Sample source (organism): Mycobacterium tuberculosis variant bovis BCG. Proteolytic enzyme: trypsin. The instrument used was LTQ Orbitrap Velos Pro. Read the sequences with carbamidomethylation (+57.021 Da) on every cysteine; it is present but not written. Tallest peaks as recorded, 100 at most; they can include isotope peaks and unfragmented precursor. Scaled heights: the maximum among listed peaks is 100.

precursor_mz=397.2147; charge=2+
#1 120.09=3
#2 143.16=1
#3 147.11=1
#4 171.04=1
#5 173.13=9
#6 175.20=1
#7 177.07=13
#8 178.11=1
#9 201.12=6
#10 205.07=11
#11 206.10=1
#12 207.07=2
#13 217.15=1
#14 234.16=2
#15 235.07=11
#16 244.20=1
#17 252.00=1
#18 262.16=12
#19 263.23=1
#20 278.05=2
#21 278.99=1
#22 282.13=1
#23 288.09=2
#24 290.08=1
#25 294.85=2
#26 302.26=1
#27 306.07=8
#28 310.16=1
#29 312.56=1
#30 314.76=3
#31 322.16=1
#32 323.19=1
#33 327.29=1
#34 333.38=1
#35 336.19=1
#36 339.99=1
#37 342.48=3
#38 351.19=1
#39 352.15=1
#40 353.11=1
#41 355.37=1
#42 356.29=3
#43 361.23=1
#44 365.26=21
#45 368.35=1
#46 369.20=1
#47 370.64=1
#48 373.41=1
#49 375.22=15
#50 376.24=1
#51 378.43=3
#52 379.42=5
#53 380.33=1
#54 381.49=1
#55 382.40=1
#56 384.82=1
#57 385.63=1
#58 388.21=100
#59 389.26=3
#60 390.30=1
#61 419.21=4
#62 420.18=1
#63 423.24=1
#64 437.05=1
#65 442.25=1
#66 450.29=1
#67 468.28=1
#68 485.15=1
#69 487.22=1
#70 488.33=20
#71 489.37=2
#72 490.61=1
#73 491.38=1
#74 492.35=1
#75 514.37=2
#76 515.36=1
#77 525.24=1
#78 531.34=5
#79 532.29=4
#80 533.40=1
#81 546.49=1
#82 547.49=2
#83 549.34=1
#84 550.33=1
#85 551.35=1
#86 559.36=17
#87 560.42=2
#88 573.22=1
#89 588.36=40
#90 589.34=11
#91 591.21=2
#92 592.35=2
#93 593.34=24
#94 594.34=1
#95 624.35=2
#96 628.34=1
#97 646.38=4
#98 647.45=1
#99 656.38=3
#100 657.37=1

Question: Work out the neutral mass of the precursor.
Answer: Computed: 792.415 Da. Method: (m/z − 1.00728) × 2.

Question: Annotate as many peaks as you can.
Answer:
  262.16 y2
  375.22 y3
  488.33 y4
  559.36 y5
  646.38 y6
  235.07 b2
  419.21 b4
  532.29 b5
  468.28 b5-CH4SO
  207.07 a2
  388.21 parent-H2O++

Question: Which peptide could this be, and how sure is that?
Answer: M(+15.99)SALLSR
How sure: secure

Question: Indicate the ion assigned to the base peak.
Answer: m/z 388.21 corresponds to parent-H2O++, i.e. the whole peptide after loss of water.

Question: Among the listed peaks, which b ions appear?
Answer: b2, b4 and b5.

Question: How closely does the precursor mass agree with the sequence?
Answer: From the calculated m/z, 397.2155, an error of -1.9 ppm follows.

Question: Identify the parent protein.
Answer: SteA-like C-terminal domain-containing protein (CAB90_01892, A0A2I7W780), residues 3 to 9; the same sequence is also encoded elsewhere (other genes: 2).